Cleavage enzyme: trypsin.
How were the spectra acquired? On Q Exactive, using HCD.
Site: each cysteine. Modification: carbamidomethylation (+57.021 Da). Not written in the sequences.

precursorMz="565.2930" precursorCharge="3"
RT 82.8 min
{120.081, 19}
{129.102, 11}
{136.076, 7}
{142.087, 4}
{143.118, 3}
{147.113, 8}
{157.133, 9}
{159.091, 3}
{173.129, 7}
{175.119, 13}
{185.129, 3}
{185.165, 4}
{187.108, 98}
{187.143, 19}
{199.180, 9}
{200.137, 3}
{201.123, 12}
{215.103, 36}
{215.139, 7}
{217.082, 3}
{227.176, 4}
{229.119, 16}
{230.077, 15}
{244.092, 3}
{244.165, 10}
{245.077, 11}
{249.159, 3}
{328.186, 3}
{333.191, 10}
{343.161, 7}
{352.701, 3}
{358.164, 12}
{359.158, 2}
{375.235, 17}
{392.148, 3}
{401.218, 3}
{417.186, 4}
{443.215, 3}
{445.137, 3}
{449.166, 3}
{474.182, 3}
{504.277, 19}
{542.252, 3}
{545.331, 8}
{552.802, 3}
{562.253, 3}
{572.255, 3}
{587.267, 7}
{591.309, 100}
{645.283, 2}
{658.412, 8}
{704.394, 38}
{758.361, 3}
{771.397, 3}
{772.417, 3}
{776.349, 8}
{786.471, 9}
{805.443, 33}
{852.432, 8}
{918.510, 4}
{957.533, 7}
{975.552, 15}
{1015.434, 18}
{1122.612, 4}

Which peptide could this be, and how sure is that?
DVLDEFGLTISETVR - confident, 99%

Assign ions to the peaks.
120.081 [F immonium] | 173.129 [internal IS-CO] | 175.119 [y1] | 187.108 [a2] | 187.143 [internal LT-CO] | 201.123 [internal IS] | 215.103 [b2] | 215.139 [internal LT] | 217.082 [internal SE] | 229.119 [internal LD] | 245.077 [internal DE] | 328.186 [b3] | 352.701 [y6++] | 375.235 [y3] | 392.148 [internal DEF] | 443.215 [b4] | 449.166 [internal DEFG] | 504.277 [y4] | 552.802 [y10-H2O++] | 572.255 [b5] | 591.309 [y5] | 704.394 [y6] | 776.349 [b7] | 805.443 [y7] | 957.533 [y9-H2O] | 975.552 [y9] | 1122.612 [y10]

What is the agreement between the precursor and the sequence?
The theoretical value, m/z 565.2930, yields a relative error of +0.1 ppm.

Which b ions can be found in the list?
b2, b3, b4, b5 and b7.